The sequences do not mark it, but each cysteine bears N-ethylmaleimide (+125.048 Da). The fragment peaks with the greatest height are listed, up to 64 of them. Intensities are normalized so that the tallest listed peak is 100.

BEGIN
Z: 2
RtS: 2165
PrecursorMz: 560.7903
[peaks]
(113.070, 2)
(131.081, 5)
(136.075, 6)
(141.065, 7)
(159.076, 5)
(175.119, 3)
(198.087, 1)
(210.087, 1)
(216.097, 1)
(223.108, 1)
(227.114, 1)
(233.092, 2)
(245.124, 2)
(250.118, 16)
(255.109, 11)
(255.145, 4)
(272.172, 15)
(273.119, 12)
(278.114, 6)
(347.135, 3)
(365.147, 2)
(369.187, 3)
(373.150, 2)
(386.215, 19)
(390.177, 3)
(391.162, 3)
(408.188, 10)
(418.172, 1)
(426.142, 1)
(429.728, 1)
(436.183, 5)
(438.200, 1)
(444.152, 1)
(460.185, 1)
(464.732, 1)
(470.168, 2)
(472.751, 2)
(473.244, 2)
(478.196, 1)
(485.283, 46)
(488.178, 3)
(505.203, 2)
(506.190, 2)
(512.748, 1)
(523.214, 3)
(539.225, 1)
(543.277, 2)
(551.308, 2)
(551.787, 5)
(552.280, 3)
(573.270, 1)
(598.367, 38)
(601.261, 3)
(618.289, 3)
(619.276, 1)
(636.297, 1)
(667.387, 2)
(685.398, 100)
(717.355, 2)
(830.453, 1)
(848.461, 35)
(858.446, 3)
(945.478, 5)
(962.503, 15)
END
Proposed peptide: GTNYSIVNPR (0.99)
Modifications: none
Monoisotopic mass: 1119.5673 Da
Matched intensity: 91%
Bonds covered: 8 of 9
Order not fixed by the main ion series: G1-T2
Identified fragments: 175.12: y1, 272.17: y2, 386.22: y3, 485.28: y4, 598.37: y5, 685.40: y6, 848.46: y7, 962.50: y8, 159.08: b2, 273.12: b3, 436.18: b4, 523.21: b5, 636.30: b6, 255.15: y2-NH3, 369.19: y3-NH3, 667.39: y6-H2O, 830.45: y7-H2O, 945.48: y8-NH3, 472.75: y8-H2O++, 473.24: y8-NH3++, 141.07: b2-H2O, 255.11: b3-H2O, 418.17: b4-H2O, 505.20: b5-H2O, 506.19: b5-NH3, 618.29: b6-H2O, 619.28: b6-NH3, 717.36: b7-H2O, 131.08: a2, 245.12: a3, 408.19: a4, 551.79: precursor-H2O++, 552.28: precursor-NH3++, 198.09: int. TN-H2O, 216.10: int. TN, 250.12: int. NY-CO, 278.11: int. NY, 347.14: int. NYS-H2O, 365.15: int. NYS, 136.08: immonium Y

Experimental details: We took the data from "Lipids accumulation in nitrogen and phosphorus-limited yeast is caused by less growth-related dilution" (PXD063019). Species in the dataset: Yarrowia lipolytica and Rhodotorula toruloides. Sample conditions: strain: IFO0880; material: cells; method: label-free data-dependent acquisition, Orbitrap Fusion Lumos. The protease here was trypsin. Fragmentation mode: HCD.